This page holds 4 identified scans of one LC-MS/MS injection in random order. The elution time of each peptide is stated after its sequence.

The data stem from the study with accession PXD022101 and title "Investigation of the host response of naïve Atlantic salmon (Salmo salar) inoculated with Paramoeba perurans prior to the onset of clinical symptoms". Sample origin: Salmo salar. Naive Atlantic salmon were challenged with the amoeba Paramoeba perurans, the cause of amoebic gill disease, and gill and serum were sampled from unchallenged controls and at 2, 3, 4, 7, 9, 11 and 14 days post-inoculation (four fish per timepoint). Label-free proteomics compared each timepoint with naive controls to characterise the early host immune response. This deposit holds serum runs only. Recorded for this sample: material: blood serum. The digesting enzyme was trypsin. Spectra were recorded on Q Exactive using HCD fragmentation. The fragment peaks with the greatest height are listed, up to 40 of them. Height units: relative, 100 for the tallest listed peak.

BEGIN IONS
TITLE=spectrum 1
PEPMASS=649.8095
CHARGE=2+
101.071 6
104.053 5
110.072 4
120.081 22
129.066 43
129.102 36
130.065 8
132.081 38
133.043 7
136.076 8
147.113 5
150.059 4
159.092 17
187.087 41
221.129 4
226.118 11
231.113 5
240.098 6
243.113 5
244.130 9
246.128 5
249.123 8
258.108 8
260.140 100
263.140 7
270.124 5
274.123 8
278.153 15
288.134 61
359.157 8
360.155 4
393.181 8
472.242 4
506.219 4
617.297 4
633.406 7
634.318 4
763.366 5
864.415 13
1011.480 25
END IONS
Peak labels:
150.06,y1+ +M
278.15,y2+ +K
393.18,y3+ +D
634.32,y5+ +QL
763.37,y6+ +E
864.42,y7+ +T
1011.48,y8+ +F
288.13,b2+ +TW
617.30,y5-NH3+
270.12,b2-H2O+
260.14,a2+
221.13,internal-FT-CO
231.11,internal-FT-H2O
240.10,internal-EQ-H2O
244.13,internal-DK
249.12,internal-FT
258.11,internal-EQ
359.16,internal-TEQ
472.24,internal-TEQL
101.07,immonium Q
104.05,immonium M
120.08,immonium F
159.09,immonium W
Ranked matches: {"TWFTEQLDKM": "very high, 99%"}
tR = 45.4 min

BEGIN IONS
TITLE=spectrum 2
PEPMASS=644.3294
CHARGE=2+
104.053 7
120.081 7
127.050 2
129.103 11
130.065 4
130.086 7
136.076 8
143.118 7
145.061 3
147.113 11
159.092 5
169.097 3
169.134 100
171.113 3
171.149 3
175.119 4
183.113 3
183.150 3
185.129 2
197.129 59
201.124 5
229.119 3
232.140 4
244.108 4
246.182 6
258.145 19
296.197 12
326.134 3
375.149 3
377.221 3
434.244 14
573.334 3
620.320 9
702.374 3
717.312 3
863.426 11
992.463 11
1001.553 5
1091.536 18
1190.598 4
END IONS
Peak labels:
147.11,y1+ +K
246.18,y2+ +V
377.22,y3+ +M
434.24,y4+ +G
620.32,y5+ +W
863.43,y7+ +GW
992.46,y8+ +E
1091.54,y9+ +V
1190.60,y10+ +V
197.13,b2+ +PV
296.20,b3+ +V
129.10,y1-H2O+
130.09,y1-NH3+
169.13,a2+
201.12,internal-VE-CO
229.12,internal-VE
244.11,internal-GW
375.15,internal-WGM
104.05,immonium M
159.09,immonium W
Ranked matches: {"PVVEGWWGMVK": "very high, 99%"}
tR = 45.5 min

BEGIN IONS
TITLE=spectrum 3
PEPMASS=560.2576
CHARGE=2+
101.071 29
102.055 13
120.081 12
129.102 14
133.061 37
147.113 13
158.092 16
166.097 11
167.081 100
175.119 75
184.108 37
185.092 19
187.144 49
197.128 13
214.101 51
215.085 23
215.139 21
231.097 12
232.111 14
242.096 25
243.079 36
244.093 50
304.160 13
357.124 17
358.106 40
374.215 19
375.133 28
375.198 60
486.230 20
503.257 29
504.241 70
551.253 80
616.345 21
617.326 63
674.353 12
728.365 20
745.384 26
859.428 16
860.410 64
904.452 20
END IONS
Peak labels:
175.12,y1+ +R
304.16,y2+ +Q[Deamidated]
375.20,y3+ +A
504.24,y4+ +E
617.33,y5+ +L
745.38,y6+ +Q
860.41,y7+ +D
375.13,b3+ +QMD
158.09,y1-NH3+
486.23,y4-H2O+
242.10,b2-H2O+
243.08,b2-NH3+
357.12,b3-H2O+
358.11,b3-NH3+
101.07,a1+
232.11,a2+
551.25,prec-H2O++
244.09,internal-DQ
102.06,immonium E
Ranked matches: {"QMDQLEAQ[Deamidated]R": "very high, 99%"}
tR = 17.8 min

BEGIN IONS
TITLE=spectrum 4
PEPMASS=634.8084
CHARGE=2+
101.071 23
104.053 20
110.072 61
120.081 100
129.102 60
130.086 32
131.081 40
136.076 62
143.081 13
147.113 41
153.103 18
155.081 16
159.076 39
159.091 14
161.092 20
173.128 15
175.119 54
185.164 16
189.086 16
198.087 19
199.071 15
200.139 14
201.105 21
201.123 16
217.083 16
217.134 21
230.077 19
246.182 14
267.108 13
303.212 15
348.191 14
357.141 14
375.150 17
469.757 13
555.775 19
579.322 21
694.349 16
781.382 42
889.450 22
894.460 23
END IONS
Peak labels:
175.12,y1+ +R
303.21,y2+ +K
579.32,y4+ +FE
694.35,y5+ +D
781.38,y6+ +S
894.46,y7+ +I
555.78,y9++ +SE
159.08,b2+ +SA
375.15,b4+ +SE
357.14,b4-H2O+
131.08,a2+
120.08,immonium F
Ranked matches: {"SASEISDFEKR": "very high, 99%"}
tR = 29.8 min